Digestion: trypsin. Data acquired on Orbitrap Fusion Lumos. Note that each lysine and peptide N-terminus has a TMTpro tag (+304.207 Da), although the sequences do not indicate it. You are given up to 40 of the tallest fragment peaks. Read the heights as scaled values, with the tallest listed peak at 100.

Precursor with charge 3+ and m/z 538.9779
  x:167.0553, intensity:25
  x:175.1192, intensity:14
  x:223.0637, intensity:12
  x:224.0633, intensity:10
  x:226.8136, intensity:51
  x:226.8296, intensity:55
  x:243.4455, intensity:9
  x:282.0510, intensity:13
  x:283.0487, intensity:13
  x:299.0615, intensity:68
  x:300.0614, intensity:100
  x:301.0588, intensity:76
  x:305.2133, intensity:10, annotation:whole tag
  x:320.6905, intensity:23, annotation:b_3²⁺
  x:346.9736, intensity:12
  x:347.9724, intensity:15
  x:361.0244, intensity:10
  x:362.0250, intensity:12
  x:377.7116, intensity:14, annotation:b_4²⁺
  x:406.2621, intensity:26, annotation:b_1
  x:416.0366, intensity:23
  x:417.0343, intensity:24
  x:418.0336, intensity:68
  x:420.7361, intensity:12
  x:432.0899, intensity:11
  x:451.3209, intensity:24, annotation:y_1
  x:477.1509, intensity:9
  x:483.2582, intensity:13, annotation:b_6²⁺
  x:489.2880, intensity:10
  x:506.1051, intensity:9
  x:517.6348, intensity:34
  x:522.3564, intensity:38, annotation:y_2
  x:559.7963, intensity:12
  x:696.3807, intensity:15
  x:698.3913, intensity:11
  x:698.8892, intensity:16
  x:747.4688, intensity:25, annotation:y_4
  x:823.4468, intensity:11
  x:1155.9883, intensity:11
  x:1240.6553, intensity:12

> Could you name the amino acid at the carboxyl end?
Lysine, i.e. K.

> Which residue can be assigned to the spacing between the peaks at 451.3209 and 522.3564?
The two peaks differ by 71.0355; this matches alanine (A), residue mass 71.0371.

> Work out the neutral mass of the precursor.
Multiplying (m/z − 1.00728) by 3 gives a neutral mass of 1613.912 Da.

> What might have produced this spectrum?
TPHNNPQAK
How sure: 99%

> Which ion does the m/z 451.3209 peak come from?
m/z 451.3209, ion y_1, the last residue (K), charge 1+.

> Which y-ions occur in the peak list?
y1, y2 and y4.

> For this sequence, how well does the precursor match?
The mass error is -1.0 ppm, as the calculated m/z is 538.9784.

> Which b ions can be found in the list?
b1, b3, b4 and b6.